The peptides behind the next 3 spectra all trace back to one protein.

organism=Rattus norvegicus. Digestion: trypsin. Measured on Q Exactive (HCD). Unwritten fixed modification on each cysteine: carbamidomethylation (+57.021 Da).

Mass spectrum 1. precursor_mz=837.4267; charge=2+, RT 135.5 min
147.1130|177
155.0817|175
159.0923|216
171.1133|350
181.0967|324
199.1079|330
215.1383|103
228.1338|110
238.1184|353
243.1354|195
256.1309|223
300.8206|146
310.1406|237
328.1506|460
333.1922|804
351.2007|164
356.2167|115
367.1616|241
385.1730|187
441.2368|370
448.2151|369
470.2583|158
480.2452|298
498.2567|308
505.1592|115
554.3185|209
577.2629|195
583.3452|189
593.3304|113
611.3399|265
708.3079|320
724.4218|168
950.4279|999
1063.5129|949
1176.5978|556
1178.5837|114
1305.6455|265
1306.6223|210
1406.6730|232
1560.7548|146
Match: IGPTELLIEMEDWK (99%)
Fragment ions:
y(1): 147.11
y(2): 333.19
y(3): 448.22
y(4): 577.26
y(5): 708.31
y(7): 950.43
y(8): 1063.51
y(9): 1176.60
y(10): 1305.65
y(11): 1406.67
y(13): 1560.75
b(2): 171.11
b(5): 498.26
b(6): 611.34
b(7): 724.42
b(4)-H2O: 351.20
b(5)-H2O: 480.25
b(6)-H2O: 593.33
a(5): 470.26
a(6): 583.35
int(GP): 155.08
int(PT-H2O): 181.10
int(PT): 199.11
int(EL-CO): 215.14
int(GPT-H2O): 238.12
int(EL): 243.14
int(GPT): 256.13
int(PTE-H2O): 310.14
int(PTE): 328.15
int(ELL): 356.22
int(GPTE): 385.17
int(PTEL): 441.24
int(EMED): 505.16
int(PTELL): 554.32
W immonium: 159.09

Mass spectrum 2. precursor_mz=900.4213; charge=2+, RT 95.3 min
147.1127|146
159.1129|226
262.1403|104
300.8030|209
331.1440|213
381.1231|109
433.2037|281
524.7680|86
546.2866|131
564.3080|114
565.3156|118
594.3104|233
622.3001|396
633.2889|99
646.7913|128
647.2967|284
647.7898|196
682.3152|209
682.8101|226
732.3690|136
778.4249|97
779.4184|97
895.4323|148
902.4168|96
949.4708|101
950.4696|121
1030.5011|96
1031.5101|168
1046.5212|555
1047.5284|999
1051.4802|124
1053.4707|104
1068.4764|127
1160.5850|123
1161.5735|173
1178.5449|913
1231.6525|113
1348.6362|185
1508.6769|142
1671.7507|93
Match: KYCGLPGEYWLGNDK (99%)
Fragment ions:
y(1): 147.11
y(2): 262.14
y(4): 433.20
y(5): 546.29
y(6): 732.37
y(7): 895.43
y(10): 1178.54
y(12): 1348.64
y(13): 1508.68
y(14): 1671.75
b(5): 622.30
b(9): 1068.48
a(5): 594.31
int(CGL): 331.14
int(YCG): 381.12

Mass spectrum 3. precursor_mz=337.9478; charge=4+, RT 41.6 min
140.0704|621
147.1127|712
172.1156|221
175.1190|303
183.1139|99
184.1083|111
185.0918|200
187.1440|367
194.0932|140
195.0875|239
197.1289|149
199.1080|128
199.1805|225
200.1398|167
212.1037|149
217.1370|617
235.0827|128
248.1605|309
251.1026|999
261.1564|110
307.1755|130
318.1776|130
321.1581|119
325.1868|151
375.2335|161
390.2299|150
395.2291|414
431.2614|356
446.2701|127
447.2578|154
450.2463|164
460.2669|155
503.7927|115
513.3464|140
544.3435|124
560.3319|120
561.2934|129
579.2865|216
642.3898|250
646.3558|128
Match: QTLLNHERPIK (99%)
Fragment ions:
y(1): 147.11
y(4): 513.35
y(5): 642.39
y(6)++: 390.23
y(7)++: 447.26
y(8)++: 503.79
y(9)++: 560.33
b(2)-H2O: 212.10
b(3)-H2O: 325.19

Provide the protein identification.
Fibrinogen beta chain (Fgb, P14480).

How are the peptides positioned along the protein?
QTLLNHERPIK (102-112), KYCGLPGEYWLGNDK (302-316), IGPTELLIEMEDWK (323-336).

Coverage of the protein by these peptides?
40 of the 479 residues, or 8%.